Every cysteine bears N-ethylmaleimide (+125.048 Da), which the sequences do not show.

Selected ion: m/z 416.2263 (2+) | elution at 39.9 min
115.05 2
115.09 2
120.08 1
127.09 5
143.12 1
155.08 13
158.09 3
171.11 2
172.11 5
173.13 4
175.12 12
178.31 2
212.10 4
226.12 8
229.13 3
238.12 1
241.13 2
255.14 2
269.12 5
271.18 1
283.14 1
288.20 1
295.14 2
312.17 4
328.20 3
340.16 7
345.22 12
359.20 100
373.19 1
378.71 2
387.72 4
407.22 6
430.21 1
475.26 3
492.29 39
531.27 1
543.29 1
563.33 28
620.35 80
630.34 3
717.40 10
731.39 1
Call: GGPGAFGIR
Chance of being right: 99%
Mods: none; Molecular formula: C37H58N12O10; Monoisotopic mass: 830.4399 Da; Explained intensity: 93%; Cleavages seen: 8 of 8; Observed mass: 830.438 Da; Order not shown by the fragments: none
Fragment ions:
115.05  b2
120.08  Imm-F
127.09  int GP-CO
143.12  int GI-CO
155.08  int GP
158.09  y1-NH3
171.11  int GI
175.12  y1
212.10  b3
226.12  int PGA
241.13  a4
269.12  b4
271.18  y2-NH3
283.14  int GPGA
288.20  y2
312.17  a5
328.20  y3-NH3
340.16  b5
345.22  y3
359.20  y7^2+
373.19  int PGAF
387.72  y8^2+
407.22  precursor-H2O^2+
430.21  int PGAFG
475.26  y4-NH3
492.29  y4
543.29  int PGAFGI
563.33  y5
620.35  y6
717.40  y7

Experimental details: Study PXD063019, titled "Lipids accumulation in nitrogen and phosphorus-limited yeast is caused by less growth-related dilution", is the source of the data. The study covers Yarrowia lipolytica and Rhodotorula toruloides. Sample details: strain: IFO0880; material: cells; method: label-free data-dependent acquisition, Orbitrap Fusion Lumos. The proteins were cleaved with trypsin. Precursors were fragmented using HCD.